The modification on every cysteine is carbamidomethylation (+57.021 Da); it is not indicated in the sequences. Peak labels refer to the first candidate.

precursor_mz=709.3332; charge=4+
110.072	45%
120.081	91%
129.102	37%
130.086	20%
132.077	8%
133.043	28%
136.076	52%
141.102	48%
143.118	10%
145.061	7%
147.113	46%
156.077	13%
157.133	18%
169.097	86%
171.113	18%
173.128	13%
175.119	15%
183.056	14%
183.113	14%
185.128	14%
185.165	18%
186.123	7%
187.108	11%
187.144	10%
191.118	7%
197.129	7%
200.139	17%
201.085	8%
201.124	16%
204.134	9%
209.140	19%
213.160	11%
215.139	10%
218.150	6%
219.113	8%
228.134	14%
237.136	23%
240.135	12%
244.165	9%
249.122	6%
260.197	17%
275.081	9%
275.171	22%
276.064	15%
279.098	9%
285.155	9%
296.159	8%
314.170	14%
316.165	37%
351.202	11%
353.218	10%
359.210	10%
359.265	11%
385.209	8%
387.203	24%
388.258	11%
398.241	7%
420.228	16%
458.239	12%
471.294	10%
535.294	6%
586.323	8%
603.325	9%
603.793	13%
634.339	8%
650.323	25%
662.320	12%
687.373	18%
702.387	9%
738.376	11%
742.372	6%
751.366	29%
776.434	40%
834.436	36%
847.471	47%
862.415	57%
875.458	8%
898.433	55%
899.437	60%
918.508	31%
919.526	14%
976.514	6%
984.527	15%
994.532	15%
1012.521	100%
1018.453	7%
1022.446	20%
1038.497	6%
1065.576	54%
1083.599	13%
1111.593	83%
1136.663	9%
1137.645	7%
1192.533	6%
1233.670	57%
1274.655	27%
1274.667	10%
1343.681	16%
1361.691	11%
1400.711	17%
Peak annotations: 147.113 -> y1 | 218.150 -> y2 | 275.171 -> y3 | 388.258 -> y4 | 535.294 -> y5 | 650.323 -> y6 | 751.366 -> y7 | 898.433 -> y8 | 237.136 -> b2 | 899.437 -> b8 | 1012.521 -> b9 | 1111.593 -> b10 | 1274.655 -> b11 | 1361.691 -> b12 | 738.376 -> b14++ | 129.102 -> y1-H2O | 130.086 -> y1-NH3 | 200.139 -> y2-H2O | 201.124 -> y2-NH3 | 471.294 -> y5-CH4SO | 586.323 -> y6-CH4SO | 687.373 -> y7-CH4SO | 834.436 -> y8-CH4SO | 1343.681 -> b12-H2O | 1400.711 -> b13-H2O | 209.140 -> a2 | 984.527 -> a9 | 1083.599 -> a10 | 110.072 -> imm(H) | 120.081 -> imm(F) | 133.043 -> imm(C(cam)) | 136.076 -> imm(Y)
Possible identities: {"HVGPLHEELVYSGGSCDVFTDM[Oxidation]IGAK": "99%"}
Theoretical neutral mass: 2833.3051 Da; Error: -0.5 ppm; Share of listed intensity explained: 47%; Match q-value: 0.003; Source protein: Cytosolic purine 5'-nucleotidase isoform X1 (LOC118276080, A0A9R0DEE4); Position in protein: 371-396; Observed mass: 2833.304 Da

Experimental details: Species in the dataset: Spodoptera frugiperda and Trichoplusia ni. Experimental condition: strain: Sf21; material: cells; extract: tryptic peptides, high pH reversed-phase prefractionated; method: MaxQuant Andromeda peak list, HCD FTMS. Cleaved with trypsin. Where isotope peaks gave a fragment's charge, it was converted to its singly charged m/z.